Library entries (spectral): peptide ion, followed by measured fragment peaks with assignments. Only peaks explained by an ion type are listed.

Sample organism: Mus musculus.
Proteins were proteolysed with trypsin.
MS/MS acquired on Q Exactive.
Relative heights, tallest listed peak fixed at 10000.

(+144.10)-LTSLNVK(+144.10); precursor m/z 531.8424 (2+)
[
(145.1080, 6480) "cleaved tag"
(183.1130, 430) "int SL-H2O"
(201.1230, 624) "int SL"
(228.1340, 594) "int LN"
(230.1980, 1839) "a1"
(258.1930, 2615) "b1"
(291.2150, 10000) "y1"
(315.1660, 708) "int SLN"
(359.2410, 834) "b2"
(390.2830, 4036) "y2"
(416.2140, 684) "int TSLN"
(428.2620, 1508) "b3-H2O"
(446.2730, 1721) "b3"
(487.3000, 717) "y3-NH3"
(504.3260, 3996) "y3"
(522.8370, 1265) "precursor-H2O^2+"
(541.3470, 1345) "b4-H2O"
(559.3590, 609) "b4"
(617.4110, 2090) "y4"
(673.4010, 2093) "b5"
(704.4430, 3034) "y5"
(772.4700, 819) "b6"
(787.4810, 636) "y6-H2O"
(805.4910, 6513) "y6"
]
Confidence: 99%

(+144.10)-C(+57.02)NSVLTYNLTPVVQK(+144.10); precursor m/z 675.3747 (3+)
[
(136.0760, 6372) "imm. Y"
(145.1080, 2461) "cleaved tag"
(169.1340, 2812) "int PV-CO"
(197.1280, 2842) "int PV"
(200.1400, 454) "int NL-CO"
(215.1390, 799) "int LT"
(228.1340, 672) "int NL"
(237.1230, 1123) "int TY-CO"
(265.1180, 563) "int TY"
(278.1130, 1382) "int YN"
(291.2150, 5977) "y1"
(296.1970, 781) "int PVV"
(298.1750, 485) "int TPV"
(305.1400, 745) "b1"
(329.1820, 421) "int NLT"
(357.7350, 1027) "y5^2+"
(379.1610, 709) "int TYN"
(401.2630, 1636) "y2-H2O"
(402.2460, 3291) "y2-NH3"
(419.1830, 990) "b2"
(419.2730, 3589) "y2"
(478.2190, 437) "a3"
(488.2050, 2002) "b3-H2O"
(506.2150, 2903) "b3"
(518.3420, 6553) "y3"
(577.2880, 1432) "a4"
(587.2730, 3796) "b4-H2O"
(605.2830, 5552) "b4"
(617.4110, 1846) "y4"
(714.4640, 10000) "y5"
(718.3680, 5889) "b5"
(801.4050, 5923) "b6-H2O"
(815.5120, 1766) "y6"
(819.4140, 2343) "b6"
(964.4670, 818) "b7-H2O"
(1096.5200, 1646) "b8"
]
Confidence: 99%

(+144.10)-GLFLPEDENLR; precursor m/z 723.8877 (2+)
[
(120.0810, 575) "imm. F"
(145.1080, 576) "cleaved tag"
(158.0920, 458) "y1-NH3"
(175.1190, 2625) "y1"
(202.1290, 2546) "b1"
(227.1030, 433) "int PE"
(244.0920, 386) "int EN"
(245.0760, 252) "int ED"
(271.1770, 326) "y2-NH3"
(287.2200, 2578) "a2"
(288.2030, 403) "y2"
(315.2150, 5273) "b2"
(342.1300, 1144) "int PED"
(359.1200, 280) "int DEN"
(385.2190, 399) "y3-NH3"
(402.2460, 1366) "y3"
(434.2890, 4763) "a3"
(462.2840, 7344) "b3"
(471.1720, 782) "int PEDE"
(531.2890, 4282) "y4"
(547.3730, 942) "a4"
(575.3670, 1589) "b4"
(585.2150, 604) "int PEDEN"
(629.2890, 239) "y5-NH3"
(646.3160, 1561) "y5"
(698.3010, 674) "int PEDENL"
(775.3580, 423) "y6"
(854.4000, 234) "y7-H2O"
(855.3840, 1022) "y7-NH3"
(872.4110, 10000) "y7"
(968.4760, 262) "y8-NH3"
(985.4950, 2428) "y8"
(1132.5630, 2040) "y9"
(1245.6460, 755) "y10"
]
Confidence: 99%

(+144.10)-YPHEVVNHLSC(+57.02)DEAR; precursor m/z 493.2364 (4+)
[
(102.0550, 703) "imm. E"
(110.0710, 10000) "imm. H"
(136.0760, 575) "imm. Y"
(145.1080, 2760) "cleaved tag"
(158.0930, 760) "y1-NH3"
(175.1190, 1997) "y1"
(246.1560, 2720) "y2"
(271.6460, 1860) "b3^2+"
(308.1720, 1140) "b1"
(336.1670, 4536) "b4^2+"
(375.1990, 1856) "y3"
(385.7010, 2408) "b5^2+"
(435.2360, 819) "b6^2+"
(490.2250, 646) "y4"
(542.2790, 747) "b3"
(650.2560, 1356) "y5"
(671.3280, 1332) "b4"
(737.2880, 5807) "y6"
(770.3970, 932) "b5"
(850.3720, 1823) "y7"
(983.5100, 853) "b7"
]
Confidence: 99%

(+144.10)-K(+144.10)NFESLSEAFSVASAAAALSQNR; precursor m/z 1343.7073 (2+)
[
(145.1090, 744) "cleaved tag"
(158.0920, 1078) "y1-NH3"
(175.1190, 4082) "y1"
(214.1180, 735) "int AAA"
(216.0980, 782) "int SQ"
(272.1350, 2829) "y2-NH3"
(289.1610, 1190) "y2"
(400.1930, 712) "y3-NH3"
(417.2200, 1072) "y3"
(417.3050, 2603) "b1"
(443.2250, 706) "int LSQN"
(487.2250, 1213) "y4-NH3"
(503.3540, 1360) "a2"
(504.2520, 3132) "y4"
(531.3480, 6928) "b2"
(600.3080, 731) "y5-NH3"
(617.3360, 2288) "y5"
(650.4230, 8100) "a3"
(678.4180, 6035) "b3"
(688.3730, 2788) "y6"
(755.8940, 2619) "b11-H2O^2+"
(759.4100, 2718) "y7"
(764.8950, 799) "b11^2+"
(779.4640, 4341) "a4"
(805.4300, 877) "b12-H2O^2+"
(807.4610, 10000) "b4"
(830.4470, 2907) "y8"
(866.4960, 2112) "a5"
(876.4830, 6004) "b5-H2O"
(894.4910, 5003) "b5"
(901.4840, 2071) "y9"
(979.5810, 1788) "a6"
(988.5160, 2845) "y10"
(989.5720, 2225) "b6-H2O"
(1007.5770, 2969) "b6"
(1059.5530, 4417) "y11"
(1066.6150, 648) "a7"
(1076.5980, 1946) "b7-H2O"
(1094.6130, 1639) "b7"
(1158.6190, 1886) "y12"
(1195.6610, 792) "a8"
(1205.6350, 1130) "b8-H2O"
(1223.6520, 3184) "b8"
(1245.6541, 3559) "y13"
(1294.6860, 1924) "b9"
(1335.1949, 1061) "precursor-NH3^2+"
(1392.7260, 2321) "y14"
(1441.7550, 866) "b10"
(1463.7600, 3094) "y15"
(1510.7800, 719) "b11-H2O"
(1592.8051, 1267) "y16"
(1679.8430, 1903) "y17"
(1879.9510, 659) "y19"
(1880.9449, 986) "y19 isotope"
]
Confidence: 99%

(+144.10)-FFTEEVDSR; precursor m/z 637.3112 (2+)
[
(102.0550, 275) "imm. E"
(112.0870, 258) "imm. R-NH3"
(120.0810, 610) "imm. F"
(145.1080, 3091) "cleaved tag"
(158.0920, 939) "y1-NH3"
(175.1190, 2111) "y1"
(203.1030, 222) "int TE-CO"
(213.0870, 229) "int TE-H2O"
(231.0980, 392) "int TE"
(244.1400, 267) "y2-H2O"
(245.1240, 837) "y2-NH3"
(259.0930, 335) "int EE"
(262.1510, 10000) "y2"
(264.1830, 651) "a1"
(292.1780, 1442) "b1"
(360.1400, 334) "int TEE"
(360.1530, 318) "y3-NH3"
(377.1780, 266) "y3"
(439.2470, 435) "b2"
(476.2460, 561) "y4"
(507.2100, 300) "int FTEE"
(522.2830, 632) "b3-H2O"
(540.2940, 314) "b3"
(605.2890, 786) "y5"
(651.3200, 247) "b4-H2O"
(669.3370, 851) "b4"
(734.3300, 544) "y6"
(798.3790, 1065) "b5"
(835.3790, 1199) "y7"
(982.4470, 2111) "y8"
(1012.4730, 353) "b7"
]
Confidence: 99%